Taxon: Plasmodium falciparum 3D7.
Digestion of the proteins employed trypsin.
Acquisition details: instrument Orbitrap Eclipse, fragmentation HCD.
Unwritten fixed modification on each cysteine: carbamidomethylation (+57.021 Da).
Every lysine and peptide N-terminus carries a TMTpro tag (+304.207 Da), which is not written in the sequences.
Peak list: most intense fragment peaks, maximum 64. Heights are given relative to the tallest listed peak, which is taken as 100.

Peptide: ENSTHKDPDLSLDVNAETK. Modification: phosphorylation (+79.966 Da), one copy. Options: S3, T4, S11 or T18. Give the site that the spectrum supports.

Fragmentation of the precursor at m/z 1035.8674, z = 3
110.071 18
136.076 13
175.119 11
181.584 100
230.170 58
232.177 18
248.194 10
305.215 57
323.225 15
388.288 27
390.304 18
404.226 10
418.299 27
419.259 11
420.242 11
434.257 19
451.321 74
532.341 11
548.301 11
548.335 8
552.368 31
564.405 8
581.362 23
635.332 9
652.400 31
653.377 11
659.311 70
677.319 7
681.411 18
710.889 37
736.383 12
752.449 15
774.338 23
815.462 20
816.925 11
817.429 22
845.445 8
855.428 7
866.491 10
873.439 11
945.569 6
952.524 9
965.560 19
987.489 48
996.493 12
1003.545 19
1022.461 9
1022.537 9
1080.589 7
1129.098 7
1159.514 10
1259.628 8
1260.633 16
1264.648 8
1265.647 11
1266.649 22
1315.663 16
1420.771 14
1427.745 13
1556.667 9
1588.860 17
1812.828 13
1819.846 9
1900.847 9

The evidence from b7++ at 710.889, b4+ at 736.383 and b7+ at 1420.771 fits S11 and not T4. Putting the modification on S11 matches y2+ at 552.368, y3+ at 681.411 and y6+ at 965.560; putting it on T18 does not. Take b7++ at 710.889, b4+ at 736.383 and b7+ at 1420.771: this evidence fits S11 and not S3. The peptide is ENSTHKDPDLS[+79.9663]LDVNAETK, with the modification on S11.

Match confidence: 99%
Peak assignments:
m/z 110.07: imm(H)
m/z 305.22: whole tag
m/z 434.26: b1+
m/z 451.32: y1+
m/z 548.30: b2+
m/z 552.37: y2+
m/z 635.33: b3+
m/z 653.38: b6++
m/z 681.41: y3+
m/z 710.89: b7++
m/z 736.38: b4+
m/z 752.45: y4+
m/z 816.93: b9++
m/z 845.45: a5+
m/z 855.43: b5-H2O+
m/z 866.49: y5+
m/z 873.44: b5+
m/z 965.56: y6+
m/z 1080.59: y7+
m/z 1420.77: b7+